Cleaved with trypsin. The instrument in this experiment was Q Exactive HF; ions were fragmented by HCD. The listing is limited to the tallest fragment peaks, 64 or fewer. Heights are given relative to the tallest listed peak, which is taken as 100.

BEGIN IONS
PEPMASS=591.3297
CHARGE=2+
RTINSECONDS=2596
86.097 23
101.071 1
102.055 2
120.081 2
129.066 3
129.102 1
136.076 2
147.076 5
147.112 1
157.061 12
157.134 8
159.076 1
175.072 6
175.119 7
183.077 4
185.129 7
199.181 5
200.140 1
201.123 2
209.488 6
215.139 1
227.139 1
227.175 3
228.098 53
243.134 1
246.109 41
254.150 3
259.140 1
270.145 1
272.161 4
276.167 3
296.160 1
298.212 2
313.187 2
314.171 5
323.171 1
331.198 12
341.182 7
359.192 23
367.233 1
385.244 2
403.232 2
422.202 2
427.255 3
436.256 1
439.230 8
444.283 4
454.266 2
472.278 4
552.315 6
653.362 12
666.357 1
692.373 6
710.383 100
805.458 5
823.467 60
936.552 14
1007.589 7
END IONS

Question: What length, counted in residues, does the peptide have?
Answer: 11 residues long.

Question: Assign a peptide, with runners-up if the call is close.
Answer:
1. SSALLGTLYTR	0.99

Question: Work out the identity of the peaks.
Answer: imm. L/I = 86.097; imm. Y = 136.076; a2 = 147.076; b2-18 = 157.061; internal AL-28 = 157.134; internal SA = 159.076; b2 = 175.072; y1 = 175.119; internal AL = 185.129; internal LL-28 = 199.181; internal TL = 215.139; internal LL = 227.175; b3-18 = 228.098; b3 = 246.109; internal SAL-18 = 254.150; y2-17 = 259.140; internal SAL = 272.161; y2 = 276.167; internal ALL = 298.212; a4 = 331.198; b4-18 = 341.182; b4 = 359.192; internal SALL = 385.244; y7-18^2 = 403.232; y3-17 = 422.202; y3 = 439.230; a5 = 444.283; b5-18 = 454.266; b5 = 472.278; y4 = 552.315; y5 = 653.362; y6-18 = 692.373; y6 = 710.383; y7-18 = 805.458; y7 = 823.467; y8 = 936.552; y9 = 1007.589

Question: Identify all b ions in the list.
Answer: b2, b3, b4 and b5.

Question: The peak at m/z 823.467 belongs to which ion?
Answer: The peak at m/z 823.467 is y7: the last 7 residues (LGTLYTR), charge 1+.

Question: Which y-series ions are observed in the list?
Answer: y1, y2, y3, y4, y5, y6, y7, y8 and y9.